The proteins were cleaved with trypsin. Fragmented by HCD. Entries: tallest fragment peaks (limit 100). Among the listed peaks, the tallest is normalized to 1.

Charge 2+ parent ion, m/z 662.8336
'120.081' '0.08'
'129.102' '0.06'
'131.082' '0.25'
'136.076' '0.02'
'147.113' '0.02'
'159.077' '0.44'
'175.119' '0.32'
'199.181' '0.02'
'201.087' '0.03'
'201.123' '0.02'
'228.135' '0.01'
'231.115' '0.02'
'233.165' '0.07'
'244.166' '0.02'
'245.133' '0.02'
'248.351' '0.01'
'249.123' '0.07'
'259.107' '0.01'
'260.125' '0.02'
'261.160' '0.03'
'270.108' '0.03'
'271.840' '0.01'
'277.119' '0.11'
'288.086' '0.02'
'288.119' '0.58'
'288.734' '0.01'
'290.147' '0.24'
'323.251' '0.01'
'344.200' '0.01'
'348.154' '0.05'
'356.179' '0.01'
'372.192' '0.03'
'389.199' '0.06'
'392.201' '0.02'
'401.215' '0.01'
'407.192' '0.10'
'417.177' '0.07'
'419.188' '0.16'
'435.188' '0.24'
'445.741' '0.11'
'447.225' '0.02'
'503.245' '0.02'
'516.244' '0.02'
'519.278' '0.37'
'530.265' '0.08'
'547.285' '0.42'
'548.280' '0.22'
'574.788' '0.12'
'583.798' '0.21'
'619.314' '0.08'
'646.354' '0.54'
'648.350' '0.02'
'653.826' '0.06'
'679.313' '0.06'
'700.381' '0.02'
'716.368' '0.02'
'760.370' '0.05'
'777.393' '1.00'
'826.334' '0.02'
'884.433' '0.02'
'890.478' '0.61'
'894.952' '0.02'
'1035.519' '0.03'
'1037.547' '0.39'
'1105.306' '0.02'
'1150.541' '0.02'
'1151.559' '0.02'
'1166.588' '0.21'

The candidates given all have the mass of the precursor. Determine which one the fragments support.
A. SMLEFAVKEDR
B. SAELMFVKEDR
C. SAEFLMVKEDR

Best fit: C
Ion types: b and y; matched: 9 for A, 15 for B and 20 for C.

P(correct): 99%
Peak assignments: 120.081 is imm(F), 131.082 is a2+, 159.077 is b2+, 175.119 is y1+, 201.087 is int AE, 231.115 is int MV, 233.165 is int FL-CO, 245.133 is int LM, 249.123 is int EF-CO, 259.107 is int EF-H2O, 260.125 is a3+, 261.160 is int FL, 270.108 is b3-H2O+, 277.119 is int EF, 288.119 is b3+, 290.147 is y2+, 344.200 is int LMV, 348.154 is int AEF, 389.199 is y6++, 392.201 is int FLM, 407.192 is a4+, 417.177 is b4-H2O+, 419.188 is y3+, 435.188 is b4+, 445.741 is y7++, 519.278 is y8++, 530.265 is b5-H2O+, 547.285 is y4+, 574.788 is y9-H2O++, 583.798 is y9++, 619.314 is y10++, 646.354 is y5+, 653.826 is prec-H2O++, 679.313 is b6+, 760.370 is b7-H2O+, 777.393 is y6+, 890.478 is y7+, 1035.519 is b9+, 1037.547 is y8+, 1150.541 is b10+, 1166.588 is y9+